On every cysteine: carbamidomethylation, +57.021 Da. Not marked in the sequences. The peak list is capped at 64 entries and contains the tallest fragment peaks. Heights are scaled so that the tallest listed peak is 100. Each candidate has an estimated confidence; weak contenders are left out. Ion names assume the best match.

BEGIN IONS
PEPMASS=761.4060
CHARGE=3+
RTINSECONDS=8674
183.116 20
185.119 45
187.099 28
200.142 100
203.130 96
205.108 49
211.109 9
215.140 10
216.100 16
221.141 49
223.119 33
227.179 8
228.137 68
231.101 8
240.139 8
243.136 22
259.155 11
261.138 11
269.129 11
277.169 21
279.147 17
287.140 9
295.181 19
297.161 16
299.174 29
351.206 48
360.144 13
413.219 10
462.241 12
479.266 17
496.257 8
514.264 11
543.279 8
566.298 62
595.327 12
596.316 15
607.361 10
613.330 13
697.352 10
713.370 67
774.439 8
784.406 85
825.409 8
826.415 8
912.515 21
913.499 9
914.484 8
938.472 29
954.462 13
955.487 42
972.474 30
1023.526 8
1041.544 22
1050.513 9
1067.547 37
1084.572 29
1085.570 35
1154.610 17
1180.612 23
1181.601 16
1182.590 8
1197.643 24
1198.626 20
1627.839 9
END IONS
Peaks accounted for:
351.206,y3
479.266,y4
240.139,y4^2+
566.298,y5
713.370,y6
784.406,y7
1197.643,y10
1084.572,y19^2+
228.137,b2
299.174,b3
413.219,b4
514.264,b5
613.330,b6
972.474,b9
1085.570,b10
1198.626,b11
462.241,y4-NH3
938.472,y8-NH3
826.415,y14-H2O^2+
211.109,b2-NH3
496.257,b5-H2O
595.327,b6-H2O
596.316,b6-NH3
697.352,b7-NH3
825.409,b8-H2O
954.462,b9-H2O
1067.547,b10-H2O
1180.612,b11-H2O
1181.601,b11-NH3
200.142,a2
215.140,int. EI-CO
216.100,int. NT
227.179,int. IL
231.101,int. TE
243.136,int. EI
269.129,int. ANT-H2O
287.140,int. ANT
360.144,int. TEE
Best hit: NLANTVTEEILEK[Carbamyl]AFSQFGK
Assignment confidence: 0.85
PTMs: carbamylation on K13 | Formula: C101H160N26O34 | Matched intensity: 62% | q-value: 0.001 | Source protein: Heterogeneous nuclear ribonucleoprotein Q (SYNCRIP, O60506) | Residues: 344-363 | Protein's organism: Homo sapiens | Residues the ladder does not order: T7-E9, E12-K13, F18-K20

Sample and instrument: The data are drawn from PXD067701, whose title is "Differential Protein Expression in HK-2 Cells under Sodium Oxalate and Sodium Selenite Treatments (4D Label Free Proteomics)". The origin of the sample is Homo sapiens. Recorded for this sample: strain: HK-2; material: cells. The digestion used trypsin. Instrument: Q Exactive, HCD.